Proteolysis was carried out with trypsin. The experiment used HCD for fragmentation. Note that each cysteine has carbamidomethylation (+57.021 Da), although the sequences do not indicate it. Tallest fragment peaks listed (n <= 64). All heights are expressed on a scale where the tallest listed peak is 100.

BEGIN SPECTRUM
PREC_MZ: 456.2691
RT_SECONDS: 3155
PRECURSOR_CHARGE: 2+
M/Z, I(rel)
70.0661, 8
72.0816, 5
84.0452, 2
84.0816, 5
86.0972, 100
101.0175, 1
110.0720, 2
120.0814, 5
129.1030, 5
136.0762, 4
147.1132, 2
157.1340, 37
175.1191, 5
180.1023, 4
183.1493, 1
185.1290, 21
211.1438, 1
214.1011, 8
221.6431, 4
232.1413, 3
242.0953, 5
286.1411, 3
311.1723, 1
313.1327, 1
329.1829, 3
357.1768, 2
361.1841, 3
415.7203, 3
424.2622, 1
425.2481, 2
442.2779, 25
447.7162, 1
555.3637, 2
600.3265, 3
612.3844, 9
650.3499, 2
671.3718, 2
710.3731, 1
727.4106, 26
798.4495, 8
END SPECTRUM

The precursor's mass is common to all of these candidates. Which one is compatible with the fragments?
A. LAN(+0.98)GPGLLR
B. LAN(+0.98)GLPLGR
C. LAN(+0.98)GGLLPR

Best fit: B
Matching b and y ions: 7 for A, 10 for B and 7 for C.

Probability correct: 0.99
Assigned peaks:
70.0661 imm. P
86.0972 imm. L/I
157.1340 a2
175.1191 y1
183.1493 LP-CO internal
185.1290 b2
211.1438 LP internal
221.6431 y4^2
232.1413 y2
286.1411 N(+0.98)GL internal
329.1829 a4
357.1768 b4
425.2481 y4-NH3
442.2779 y4
555.3637 y5
612.3844 y6
727.4106 y7
798.4495 y8